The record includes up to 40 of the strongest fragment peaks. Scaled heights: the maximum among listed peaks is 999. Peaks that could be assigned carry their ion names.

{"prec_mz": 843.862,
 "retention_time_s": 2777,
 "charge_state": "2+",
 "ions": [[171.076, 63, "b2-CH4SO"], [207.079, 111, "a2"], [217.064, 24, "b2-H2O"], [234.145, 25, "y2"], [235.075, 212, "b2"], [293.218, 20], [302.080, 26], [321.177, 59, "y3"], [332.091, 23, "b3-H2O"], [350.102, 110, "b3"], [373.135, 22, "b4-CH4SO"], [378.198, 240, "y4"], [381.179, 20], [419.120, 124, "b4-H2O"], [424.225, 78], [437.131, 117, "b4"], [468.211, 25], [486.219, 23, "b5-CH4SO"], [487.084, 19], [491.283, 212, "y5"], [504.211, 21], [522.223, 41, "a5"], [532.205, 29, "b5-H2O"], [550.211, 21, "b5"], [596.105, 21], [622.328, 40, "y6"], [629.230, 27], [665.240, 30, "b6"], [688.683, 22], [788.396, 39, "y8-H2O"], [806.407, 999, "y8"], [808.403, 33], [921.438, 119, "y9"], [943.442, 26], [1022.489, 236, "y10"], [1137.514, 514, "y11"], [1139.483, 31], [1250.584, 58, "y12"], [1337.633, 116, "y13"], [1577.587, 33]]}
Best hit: M[+15.9949]SDSLDTDPSMLGSSK
Reliability: 0.99
Modified residues: oxidation on M1
Molecular formula: C66H111N17O30S2
Calculated mass: 1685.7124 Da
Matched intensity: 90%
Bonds covered: 12 of 15
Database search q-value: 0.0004
Measured neutral mass: 1685.709 Da
Stretches of unproven order: M1-S2, P9-S10, S15-K16

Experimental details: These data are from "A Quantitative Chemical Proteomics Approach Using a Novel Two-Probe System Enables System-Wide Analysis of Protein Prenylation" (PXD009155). The study's record names Homo sapiens and Mus musculus. Peptides were generated by digestion with trypsin. These spectra were measured on Q Exactive.